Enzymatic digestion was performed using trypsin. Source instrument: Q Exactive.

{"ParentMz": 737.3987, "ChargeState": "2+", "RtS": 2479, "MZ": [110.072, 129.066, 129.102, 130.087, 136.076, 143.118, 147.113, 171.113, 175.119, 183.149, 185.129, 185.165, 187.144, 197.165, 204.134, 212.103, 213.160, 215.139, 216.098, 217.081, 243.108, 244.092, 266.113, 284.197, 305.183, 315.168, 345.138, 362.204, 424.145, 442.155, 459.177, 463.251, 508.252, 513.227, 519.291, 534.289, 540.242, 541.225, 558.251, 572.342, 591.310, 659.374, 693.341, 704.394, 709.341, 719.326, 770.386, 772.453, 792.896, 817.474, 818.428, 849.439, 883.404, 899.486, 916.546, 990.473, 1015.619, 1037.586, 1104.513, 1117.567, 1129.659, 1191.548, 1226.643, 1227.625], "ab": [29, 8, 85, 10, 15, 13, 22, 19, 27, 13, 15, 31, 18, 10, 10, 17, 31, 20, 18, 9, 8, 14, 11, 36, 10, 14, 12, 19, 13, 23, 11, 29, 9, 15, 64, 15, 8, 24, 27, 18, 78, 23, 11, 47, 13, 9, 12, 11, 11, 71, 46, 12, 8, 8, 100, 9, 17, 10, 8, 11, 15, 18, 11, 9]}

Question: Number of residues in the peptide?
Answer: 16 amino acid residues.

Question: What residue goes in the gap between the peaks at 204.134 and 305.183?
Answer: That is a gap of 101.049, so it matches threonine (T) (residue mass 101.048).

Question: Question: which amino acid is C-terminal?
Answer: Lysine [K].

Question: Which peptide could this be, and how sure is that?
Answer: AGDTNVVLLGATGTGK - secure

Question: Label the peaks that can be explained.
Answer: y10 = 916.546 | y1-H2O = 129.102 | y7 = 591.310 | y9 = 817.474 | y8 = 704.394 | int LLG = 284.197 | int VL = 213.160 | int VL-CO = 185.165 | y5 = 463.251 | b6 = 558.251 | b6-NH3 = 541.225 | b5-NH3 = 442.155 | y1 = 147.113 | y4 = 362.204 | int LG = 171.113 | a3 = 216.098 | y11 = 1015.619 | y6 = 534.289 | y12 = 1129.659 | b3 = 244.092 | int TNV = 315.168 | int LG-CO = 143.118 | b4 = 345.138 | y2 = 204.134 | y3 = 305.183 | y1-NH3 = 130.087 | int DT = 217.081 | b2 = 129.066 | b6-H2O = 540.242

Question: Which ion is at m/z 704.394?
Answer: Identity of m/z 704.394: y8 - the last 8 residues (LGATGTGK), charge 1+.

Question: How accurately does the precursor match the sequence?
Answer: By calculation the m/z is 737.3990, which means an error of -0.4 ppm.

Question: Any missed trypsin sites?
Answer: No.